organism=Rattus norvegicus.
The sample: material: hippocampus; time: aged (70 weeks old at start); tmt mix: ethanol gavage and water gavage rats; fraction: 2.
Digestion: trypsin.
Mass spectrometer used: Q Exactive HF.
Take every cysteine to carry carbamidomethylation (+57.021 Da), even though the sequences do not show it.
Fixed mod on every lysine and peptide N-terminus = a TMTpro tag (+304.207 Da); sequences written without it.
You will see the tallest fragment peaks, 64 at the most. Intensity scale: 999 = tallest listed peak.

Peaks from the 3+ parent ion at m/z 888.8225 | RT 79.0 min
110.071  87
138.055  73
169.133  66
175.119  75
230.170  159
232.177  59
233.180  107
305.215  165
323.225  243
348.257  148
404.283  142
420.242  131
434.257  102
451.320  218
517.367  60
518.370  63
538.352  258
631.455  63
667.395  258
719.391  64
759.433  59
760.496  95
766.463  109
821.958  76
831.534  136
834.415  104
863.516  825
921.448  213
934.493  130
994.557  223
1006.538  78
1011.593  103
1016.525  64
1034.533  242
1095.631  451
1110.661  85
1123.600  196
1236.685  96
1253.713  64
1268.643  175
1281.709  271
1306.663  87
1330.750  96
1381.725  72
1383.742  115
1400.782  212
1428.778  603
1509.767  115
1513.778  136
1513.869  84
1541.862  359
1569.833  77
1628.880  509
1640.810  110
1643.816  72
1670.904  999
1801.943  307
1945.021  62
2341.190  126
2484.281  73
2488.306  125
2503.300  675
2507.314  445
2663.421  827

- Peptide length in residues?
  The peptide has 14 residues.

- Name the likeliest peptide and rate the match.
  1. DQKDWFIEMPVESK (secure)

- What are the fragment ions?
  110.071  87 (unknown)
138.055  73 (unknown)
169.133  66 (unknown)
175.119  75 (unknown)
230.170  159 (unknown)
232.177  59 (unknown)
233.180  107 (unknown)
305.215  165 (whole tag)
323.225  243 (unknown)
348.257  148 (unknown)
404.283  142 (unknown)
420.242  131 (b1)
434.257  102 (unknown)
451.320  218 (y1)
517.367  60 (unknown)
518.370  63 (unknown)
538.352  258 (y2)
631.455  63 (unknown)
667.395  258 (y3)
719.391  64 (unknown)
759.433  59 (unknown)
760.496  95 (unknown)
766.463  109 (y4)
821.958  76 (unknown)
831.534  136 (unknown)
834.415  104 (y11-NH3++)
863.516  825 (y5)
921.448  213 (unknown)
934.493  130 (unknown)
994.557  223 (y6)
1006.538  78 (unknown)
1011.593  103 (unknown)
1016.525  64 (unknown)
1034.533  242 (unknown)
1095.631  451 (b4)
1110.661  85 (unknown)
1123.600  196 (y7)
1236.685  96 (y8)
1253.713  64 (a5)
1268.643  175 (unknown)
1281.709  271 (b5)
1306.663  87 (unknown)
1330.750  96 (unknown)
1381.725  72 (unknown)
1383.742  115 (y9)
1400.782  212 (a6)
1428.778  603 (b6)
1509.767  115 (unknown)
1513.778  136 (unknown)
1513.869  84 (a7)
1541.862  359 (b7)
1569.833  77 (y10)
1628.880  509 (unknown)
1640.810  110 (unknown)
1643.816  72 (unknown)
1670.904  999 (b8)
1801.943  307 (b9)
1945.021  62 (unknown)
2341.190  126 (unknown)
2484.281  73 (unknown)
2488.306  125 (unknown)
2503.300  675 (unknown)
2507.314  445 (unknown)
2663.421  827 (unknown)

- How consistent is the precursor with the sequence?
  The deviation from the calculated m/z of 888.8223 is +0.2 ppm.

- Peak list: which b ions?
  b1, b4, b5, b6, b7, b8 and b9.

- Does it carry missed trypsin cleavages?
  Total missed: 1 (after K3).

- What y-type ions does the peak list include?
  y1, y2, y3, y4, y5, y6, y7, y8, y9 and y10.